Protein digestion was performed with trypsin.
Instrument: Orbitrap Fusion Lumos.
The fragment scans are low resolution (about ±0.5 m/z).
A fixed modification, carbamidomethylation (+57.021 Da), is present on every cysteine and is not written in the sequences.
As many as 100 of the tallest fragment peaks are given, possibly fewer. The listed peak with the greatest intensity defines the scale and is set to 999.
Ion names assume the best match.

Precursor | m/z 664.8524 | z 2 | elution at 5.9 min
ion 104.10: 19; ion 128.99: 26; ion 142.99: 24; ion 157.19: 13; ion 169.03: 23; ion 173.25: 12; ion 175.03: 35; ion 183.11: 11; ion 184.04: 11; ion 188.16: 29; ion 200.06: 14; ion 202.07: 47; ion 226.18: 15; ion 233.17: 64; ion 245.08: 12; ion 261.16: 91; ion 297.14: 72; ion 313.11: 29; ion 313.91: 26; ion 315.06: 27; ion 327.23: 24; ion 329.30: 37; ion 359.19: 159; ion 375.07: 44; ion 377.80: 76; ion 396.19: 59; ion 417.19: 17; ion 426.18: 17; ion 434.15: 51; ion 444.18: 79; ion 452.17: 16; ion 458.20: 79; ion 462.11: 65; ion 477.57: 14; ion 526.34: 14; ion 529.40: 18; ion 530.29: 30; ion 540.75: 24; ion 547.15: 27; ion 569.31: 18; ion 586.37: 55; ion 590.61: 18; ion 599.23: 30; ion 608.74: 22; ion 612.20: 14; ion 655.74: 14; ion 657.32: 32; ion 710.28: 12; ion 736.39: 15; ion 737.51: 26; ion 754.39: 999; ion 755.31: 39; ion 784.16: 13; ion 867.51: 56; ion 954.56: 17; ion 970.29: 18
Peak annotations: 175.03 (y1), 359.19 (y3), 458.20 (y4), 586.37 (y5), 657.32 (y6), 329.30 (y6(2+)), 754.39 (y7), 377.80 (y7(2+)), 867.51 (y8), 599.23 (y11(2+)), 261.16 (b2), 375.07 (b3), 462.11 (b4), 444.18 (b4-18), 233.17 (a2), 434.15 (a4), 547.15 (a5), 755.31 (y7 M+1)
Candidate peptides: {"MENSLPAKVPSR": "99%"}
Modifications: none
Monoisotopic mass: 1327.6918 Da
Explained intensity: 71%
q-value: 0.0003
Observed mass: 1327.690 Da
Order taken from the database: P10-S11